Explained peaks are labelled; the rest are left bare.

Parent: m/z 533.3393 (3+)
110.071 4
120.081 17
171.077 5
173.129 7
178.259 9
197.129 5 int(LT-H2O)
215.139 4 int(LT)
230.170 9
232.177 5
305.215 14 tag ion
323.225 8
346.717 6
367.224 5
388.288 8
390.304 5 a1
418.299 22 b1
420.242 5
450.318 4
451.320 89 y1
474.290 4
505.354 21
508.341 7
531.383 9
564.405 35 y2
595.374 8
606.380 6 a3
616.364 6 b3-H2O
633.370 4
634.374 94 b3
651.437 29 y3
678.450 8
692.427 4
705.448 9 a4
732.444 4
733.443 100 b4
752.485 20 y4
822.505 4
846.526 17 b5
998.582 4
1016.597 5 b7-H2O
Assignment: [TMTpro]-ISEVLTSLK[TMTpro]
Est. probability: 99%
Other candidates: nothing close
Modifications: a TMTpro tag on the N-terminus and a TMTpro tag on K9
Molecular formula: C60[13C]14H130N12[15N]4O21
Cleavages seen: 7 of 8
Protein match: Myosin light chain kinase 3 (Mylk3, Q3UIZ8)
Position in protein: 271-279
Stretches of unproven order: S2-E3

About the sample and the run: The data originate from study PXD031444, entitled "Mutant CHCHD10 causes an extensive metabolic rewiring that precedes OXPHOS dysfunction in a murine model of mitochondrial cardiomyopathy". The sample was taken from Mus musculus. Enzyme: trypsin. Acquisition: HCD on Orbitrap Fusion Lumos.